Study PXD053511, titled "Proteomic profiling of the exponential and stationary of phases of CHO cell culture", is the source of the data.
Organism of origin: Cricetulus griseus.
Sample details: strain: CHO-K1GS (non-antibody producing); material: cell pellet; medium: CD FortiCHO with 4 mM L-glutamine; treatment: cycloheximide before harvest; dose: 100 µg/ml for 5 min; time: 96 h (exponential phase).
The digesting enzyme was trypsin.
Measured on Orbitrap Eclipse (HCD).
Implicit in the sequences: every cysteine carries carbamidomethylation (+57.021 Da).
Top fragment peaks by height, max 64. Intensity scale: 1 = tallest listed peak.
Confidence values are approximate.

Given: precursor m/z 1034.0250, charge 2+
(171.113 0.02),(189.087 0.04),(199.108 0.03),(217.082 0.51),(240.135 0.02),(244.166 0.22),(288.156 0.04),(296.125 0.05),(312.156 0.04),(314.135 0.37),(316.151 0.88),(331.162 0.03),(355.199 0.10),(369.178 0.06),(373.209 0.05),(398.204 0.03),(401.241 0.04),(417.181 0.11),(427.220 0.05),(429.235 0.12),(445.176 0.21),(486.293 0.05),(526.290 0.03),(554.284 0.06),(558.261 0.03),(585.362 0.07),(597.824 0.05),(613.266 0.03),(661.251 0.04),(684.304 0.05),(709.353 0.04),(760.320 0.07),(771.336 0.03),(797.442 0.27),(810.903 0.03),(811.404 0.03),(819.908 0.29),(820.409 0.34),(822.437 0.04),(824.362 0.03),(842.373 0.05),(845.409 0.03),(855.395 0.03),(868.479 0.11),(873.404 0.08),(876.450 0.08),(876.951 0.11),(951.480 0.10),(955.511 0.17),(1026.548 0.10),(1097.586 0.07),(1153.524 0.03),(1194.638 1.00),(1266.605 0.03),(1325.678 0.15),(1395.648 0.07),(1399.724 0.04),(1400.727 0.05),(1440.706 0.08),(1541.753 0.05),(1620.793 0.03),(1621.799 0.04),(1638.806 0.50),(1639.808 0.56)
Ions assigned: internal PT-CO at 171.11; a2 at 189.09; internal PT at 199.11; b2 at 217.08; internal PAA at 240.14; y2 at 244.17; a3 at 288.16; internal PTD-H2O at 296.13; internal PDV at 312.16; internal PTD at 314.14; b3 at 316.15; y3-H2O at 355.20; y3 at 373.21; internal PAASA at 398.20; a4 at 401.24; internal LPTD at 427.22; b4 at 429.24; internal PTDM at 445.18; y4 at 486.29; b5 at 526.29; internal PDVIE at 554.28; y5 at 585.36; y12²⁺ at 597.82; internal PTDMPA at 613.27; y7 at 797.44; y16-H2O²⁺ at 810.90; y16-H2O²⁺ M+1 at 811.40; y16²⁺ at 819.91; y16²⁺ M+1 at 820.41; a8 at 845.41; b8-H2O at 855.40; y8 at 868.48; b8 at 873.40; y17²⁺ at 876.45; y17²⁺ M+1 at 876.95; y9 at 955.51; y10 at 1026.55; y11 at 1097.59; y12 at 1194.64; y13 at 1325.68; y14 at 1440.71; y15 at 1541.75; y16-H2O at 1620.79; y16-H2O M+1 at 1621.80; y16 at 1638.81; y16 M+1 at 1639.81
Match: SEVLPTDMPAASAPDVIEPK, probability 99%
Mods: none
Calculated mass: 2066.0242 Da
Mass error: +5.5 ppm
Bonds covered: 16 of 19
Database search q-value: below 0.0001
Order not shown by the fragments: S1-E2, P14-D15, P19-K20